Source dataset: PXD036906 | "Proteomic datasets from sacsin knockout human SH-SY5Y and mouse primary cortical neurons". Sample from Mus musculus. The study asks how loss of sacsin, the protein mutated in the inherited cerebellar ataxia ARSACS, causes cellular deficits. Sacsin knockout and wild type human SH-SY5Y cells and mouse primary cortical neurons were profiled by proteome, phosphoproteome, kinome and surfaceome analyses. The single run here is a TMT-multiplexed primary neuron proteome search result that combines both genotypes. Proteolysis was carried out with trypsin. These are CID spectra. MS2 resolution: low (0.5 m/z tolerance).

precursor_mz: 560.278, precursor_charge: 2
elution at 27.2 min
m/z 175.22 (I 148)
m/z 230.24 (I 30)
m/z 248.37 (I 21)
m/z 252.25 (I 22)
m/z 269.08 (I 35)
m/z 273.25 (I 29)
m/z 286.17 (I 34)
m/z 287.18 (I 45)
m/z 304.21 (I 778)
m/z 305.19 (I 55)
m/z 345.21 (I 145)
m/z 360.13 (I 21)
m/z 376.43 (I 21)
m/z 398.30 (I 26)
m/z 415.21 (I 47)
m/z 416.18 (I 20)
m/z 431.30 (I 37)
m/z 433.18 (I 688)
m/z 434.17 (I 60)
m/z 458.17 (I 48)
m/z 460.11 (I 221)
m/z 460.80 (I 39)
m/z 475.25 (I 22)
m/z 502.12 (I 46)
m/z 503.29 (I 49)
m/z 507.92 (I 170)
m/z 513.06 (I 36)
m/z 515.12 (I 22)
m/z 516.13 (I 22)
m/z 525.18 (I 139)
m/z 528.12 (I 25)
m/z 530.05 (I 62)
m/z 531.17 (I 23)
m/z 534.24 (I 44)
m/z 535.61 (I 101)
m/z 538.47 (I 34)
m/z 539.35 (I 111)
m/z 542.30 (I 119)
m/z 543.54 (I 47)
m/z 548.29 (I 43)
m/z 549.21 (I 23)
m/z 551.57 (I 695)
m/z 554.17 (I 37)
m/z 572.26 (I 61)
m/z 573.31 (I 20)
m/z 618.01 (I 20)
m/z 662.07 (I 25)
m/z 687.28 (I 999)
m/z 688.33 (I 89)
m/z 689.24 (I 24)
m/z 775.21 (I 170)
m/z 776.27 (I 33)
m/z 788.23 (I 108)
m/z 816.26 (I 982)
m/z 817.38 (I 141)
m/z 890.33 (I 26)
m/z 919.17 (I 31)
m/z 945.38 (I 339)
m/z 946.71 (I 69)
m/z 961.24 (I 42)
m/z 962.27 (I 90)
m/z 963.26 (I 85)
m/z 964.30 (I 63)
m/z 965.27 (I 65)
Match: [TMT6plex]-DLNDEER
ID confidence: 99%
Chemical formula: C42[13C]4H75N12[15N]O19
Calculated monoisotopic mass: 1118.5407 Da
Matched intensity: 71%
Backbone bonds with an ion: 6 of 6
Source protein: Ubiquitin conjugation factor E4 A (Ube4a, E9Q735)
Protein's organism: Mus musculus
Observed mass: 1118.541 Da
Residues the ladder does not order: none
Labelled peaks: 175.22 = y1; 286.17 = y2-H2O; 287.18 = y2-NH3; 304.21 = y2; 345.21 = b1; 415.21 = y3-H2O; 433.18 = y3; 434.17 = y3 13C; 458.17 = b2; 548.29 = y4; 551.57 = parent-H2O²⁺; 554.17 = b3-H2O; 572.26 = b3; 573.31 = b3 13C; 687.28 = b4; 688.33 = b4 13C; 775.21 = y6; 776.27 = y6 13C; 816.26 = b5; 817.38 = b5 13C; 945.38 = b6